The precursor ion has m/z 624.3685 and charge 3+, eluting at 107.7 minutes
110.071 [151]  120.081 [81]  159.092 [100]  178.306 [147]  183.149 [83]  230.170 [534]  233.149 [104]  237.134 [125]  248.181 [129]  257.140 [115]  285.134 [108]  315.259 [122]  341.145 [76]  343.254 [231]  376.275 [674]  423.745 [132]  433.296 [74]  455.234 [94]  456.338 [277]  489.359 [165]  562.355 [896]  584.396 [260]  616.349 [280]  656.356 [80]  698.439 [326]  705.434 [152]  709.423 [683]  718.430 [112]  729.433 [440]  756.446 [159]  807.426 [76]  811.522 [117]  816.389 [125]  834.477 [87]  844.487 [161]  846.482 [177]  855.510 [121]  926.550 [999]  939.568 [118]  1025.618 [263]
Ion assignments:
- imm H, 110.07
- imm F, 120.08
- imm W, 159.09
- whole tag, 230.17
- int VH, 237.13
- int HF-CO, 257.14
- int HF, 285.13
- a1, 315.26
- b1, 343.25
- y1, 376.28
- y4^2, 423.75
- b2, 456.34
- y2, 562.36
- b3, 584.40
- b4, 698.44
- y3, 709.42
- b5, 811.52
- y4, 846.48
- b6, 926.55
- b7, 1025.62
Best match: [+229.1629]-IIQNLDVHFWK[+229.1629], 99%
Modified residues: a TMT 6/10/11-plex tag on the N-terminus and a TMT 6/10/11-plex tag on K11; Calculated monoisotopic mass: 1870.0871 Da; Precursor mass error: -1.8 ppm; Explained intensity: 70%; Bonds covered: 10 of 10; Source protein: Hormone-sensitive lipase (Lipe, P54310); Location: 229-239; Organism: Mus musculus; Observed mass: 1870.084 Da; Residues the ladder does not order: none
Likely interfering peptide: [+229.1629]-SLGEIPIVESEIK[+229.1629] (3+), giving y2 489.36, b4 616.35, y4 705.43, b5 729.43, y5 834.48, b7 939.57

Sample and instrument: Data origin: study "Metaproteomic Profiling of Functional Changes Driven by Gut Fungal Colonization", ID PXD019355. Origin (species): Mus musculus. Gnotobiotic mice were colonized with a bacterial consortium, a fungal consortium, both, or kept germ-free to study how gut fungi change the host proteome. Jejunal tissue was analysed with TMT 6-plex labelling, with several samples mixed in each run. Experimental condition: material: jejunal tissue. Protease for the digest: trypsin. MS instrument: Orbitrap Fusion Lumos | fragmentation: HCD.